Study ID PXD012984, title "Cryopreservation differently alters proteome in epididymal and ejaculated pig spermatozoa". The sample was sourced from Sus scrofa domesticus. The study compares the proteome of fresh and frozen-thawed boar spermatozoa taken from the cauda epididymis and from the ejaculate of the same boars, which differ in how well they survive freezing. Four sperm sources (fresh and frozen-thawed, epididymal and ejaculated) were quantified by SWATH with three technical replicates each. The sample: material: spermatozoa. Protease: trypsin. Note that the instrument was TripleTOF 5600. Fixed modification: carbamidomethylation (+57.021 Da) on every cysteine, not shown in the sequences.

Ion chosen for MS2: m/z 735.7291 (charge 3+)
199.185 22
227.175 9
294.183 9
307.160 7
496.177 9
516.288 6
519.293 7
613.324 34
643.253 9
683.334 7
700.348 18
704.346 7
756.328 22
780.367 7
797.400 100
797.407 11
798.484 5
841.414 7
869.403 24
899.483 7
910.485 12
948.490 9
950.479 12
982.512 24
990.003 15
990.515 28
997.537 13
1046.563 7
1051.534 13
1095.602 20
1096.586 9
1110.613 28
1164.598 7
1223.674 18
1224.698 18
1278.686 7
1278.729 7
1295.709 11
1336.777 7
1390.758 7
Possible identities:
- LLFDGDAHILISIPSPFHGR - near certain, 99%
PTMs: none
Molecular formula: C103H157N27O27
Matched intensity: 47%
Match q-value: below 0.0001
Stretches of unproven order: F3-H8, P16-R20
Matched peaks:
- y5, 613.324
- y10, 1110.613
- b9, 982.512
- b8, 869.403
- b10, 1095.602
- y6, 700.348
- y11, 1223.674
- y18++, 990.003
- y9, 997.537
- y8, 910.485
- b12, 1295.709
- y7, 797.407
- b2, 227.175
- y5++, 307.160
- y6-NH3, 683.334
- y7-NH3, 780.367
- y19++, 1046.563
- y12, 1336.777
- b13-H2O, 1390.758